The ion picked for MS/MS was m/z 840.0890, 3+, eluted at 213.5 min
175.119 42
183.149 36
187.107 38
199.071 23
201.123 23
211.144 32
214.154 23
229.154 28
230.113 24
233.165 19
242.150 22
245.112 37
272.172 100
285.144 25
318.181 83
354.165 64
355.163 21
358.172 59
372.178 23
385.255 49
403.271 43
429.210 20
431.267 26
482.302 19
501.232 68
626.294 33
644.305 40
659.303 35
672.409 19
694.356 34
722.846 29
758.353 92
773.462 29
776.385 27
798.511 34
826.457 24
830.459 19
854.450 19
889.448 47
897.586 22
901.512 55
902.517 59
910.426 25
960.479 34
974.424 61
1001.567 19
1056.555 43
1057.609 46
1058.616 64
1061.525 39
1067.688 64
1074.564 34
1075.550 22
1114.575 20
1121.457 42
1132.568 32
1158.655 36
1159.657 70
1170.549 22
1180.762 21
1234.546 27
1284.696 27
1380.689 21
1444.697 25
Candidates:
1. IGFIPITC(cam)ATPIIM(ox)SEPM(ox)GFYK (high)
Chemical formula: C116H180N24O32S3
Matched intensity: 29%
Bond coverage: 7 of 21
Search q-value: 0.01
Neutral mass: 2517.245 Da
Residues the ladder does not order: I1-F3, P5-T10, P11-I12, S15-E16, P17-K22
Interpreted peaks: [(318.181, "b3+"), (403.271, "a4+"), (431.267, "b4+"), (644.305, "int PITC(cam)AT"), (694.356, "y6-CH4SO+"), (722.846, "y12++"), (758.353, "y6+"), (910.426, "y8-CH4SO+"), (974.424, "y8+"), (1056.555, "b10-H2O+"), (1074.564, "b10+"), (1121.457, "y9+"), (1170.549, "y10-CH4SO+"), (1234.546, "y10+"), (1284.696, "b12+"), (1380.689, "y12-CH4SO+"), (1444.697, "y12+")]

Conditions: Experimental condition: organism: Synechococcus; treatment: cyanophage infection. Peptides were generated by digestion with trypsin. MS/MS on Q Exactive, fragmentation by HCD.